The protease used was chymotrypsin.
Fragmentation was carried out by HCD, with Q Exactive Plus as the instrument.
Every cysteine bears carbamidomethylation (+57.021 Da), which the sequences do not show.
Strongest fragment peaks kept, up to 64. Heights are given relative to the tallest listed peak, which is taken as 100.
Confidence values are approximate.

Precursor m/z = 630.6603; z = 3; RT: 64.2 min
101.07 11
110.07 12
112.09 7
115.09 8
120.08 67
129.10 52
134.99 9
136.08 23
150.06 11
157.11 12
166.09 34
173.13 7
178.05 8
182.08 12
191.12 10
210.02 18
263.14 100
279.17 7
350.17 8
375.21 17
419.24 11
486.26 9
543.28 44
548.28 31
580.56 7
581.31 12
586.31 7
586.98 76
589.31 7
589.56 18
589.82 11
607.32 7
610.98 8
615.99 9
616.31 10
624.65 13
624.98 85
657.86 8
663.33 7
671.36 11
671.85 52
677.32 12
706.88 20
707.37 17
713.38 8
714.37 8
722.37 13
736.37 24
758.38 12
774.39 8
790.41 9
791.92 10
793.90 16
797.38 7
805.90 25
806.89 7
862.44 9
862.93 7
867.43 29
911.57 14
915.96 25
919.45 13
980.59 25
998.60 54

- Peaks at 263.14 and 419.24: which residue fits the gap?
  With a residue mass of 156.10, arginine (R) matches the gap of 156.10.

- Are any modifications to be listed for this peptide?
  No, none to report.

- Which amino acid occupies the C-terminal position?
  M, methionine.

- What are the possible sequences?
  RFAPNQTRELEERIM (near certain)

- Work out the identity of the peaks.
  263.14 (y2) | 624.98 (precursor-NH3 3+) | 120.08 (imm F) | 671.85 (b11 2+) | 548.28 (y4) | 867.43 (y14 2+) | 805.90 (b13-NH3 2+) | 736.37 (b12 2+) | 375.21 (b3) | 793.90 (y13 2+) | 919.45 (y7) | 624.65 (precursor-H2O 3+) | 677.32 (y5) | 758.38 (y12 2+) | 150.06 (y1) | 419.24 (y3) | 101.07 (imm Q) | 790.41 (y6) | 486.26 (b8 2+) | 862.44 (b14-NH3 2+) | 714.37 (b6) | 607.32 (b10 2+) | 586.31 (b5) | 112.09 (imm R-NH3) | 663.33 (b11-NH3 2+)

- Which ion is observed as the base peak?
  Ion: y2. m/z: 263.14. Corresponds to the last 2 residues (IM), charge 1+.